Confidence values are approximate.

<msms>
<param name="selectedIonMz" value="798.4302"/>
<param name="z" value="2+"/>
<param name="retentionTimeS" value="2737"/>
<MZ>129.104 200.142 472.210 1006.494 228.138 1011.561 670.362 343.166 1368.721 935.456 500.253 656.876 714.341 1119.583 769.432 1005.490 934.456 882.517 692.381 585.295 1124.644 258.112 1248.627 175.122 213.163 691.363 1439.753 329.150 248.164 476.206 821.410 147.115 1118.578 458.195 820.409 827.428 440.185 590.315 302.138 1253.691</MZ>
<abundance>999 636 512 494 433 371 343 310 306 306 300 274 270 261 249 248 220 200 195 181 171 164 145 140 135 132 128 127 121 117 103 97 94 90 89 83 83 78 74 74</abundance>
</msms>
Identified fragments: 147.12: y1+; 248.16: y2+; 500.25: y4+; 670.36: y6+; 769.43: y7+; 882.52: y8+; 1011.56: y9+; 1124.64: y10+; 1253.69: y11+; 1368.72: y12+; 1439.75: y13+; 228.14: b2+; 343.17: b3+; 472.21: b4+; 585.30: b5+; 714.34: b6+; 827.43: b7+; 129.10: a1+; 200.14: a2+; 213.16: internal IV
Candidate: [+57.0215]-VADEIEIVGIHDTK
Confidence: 0.85
Lower-ranked matches: none of these 0.15
Calculated mass: 1594.8203 Da | Backbone bonds with an ion: 11 of 13 | Protein match: Elongation factor Tu (tuf, A0A1D2KGU1) | Location: 239-252 | Taxon: Brochothrix thermosphacta

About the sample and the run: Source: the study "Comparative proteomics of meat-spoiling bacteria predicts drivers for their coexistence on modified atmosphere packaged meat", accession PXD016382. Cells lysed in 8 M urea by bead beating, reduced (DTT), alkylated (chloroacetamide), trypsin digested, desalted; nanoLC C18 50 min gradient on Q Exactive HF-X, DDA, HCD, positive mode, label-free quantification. Experimental condition: material: bacterial cells; medium: meat simulation medium; time: exponential growth phase. Peptides were produced with trypsin as the protease. MS2 spectra: HCD, acquired on Q Exactive HF-X.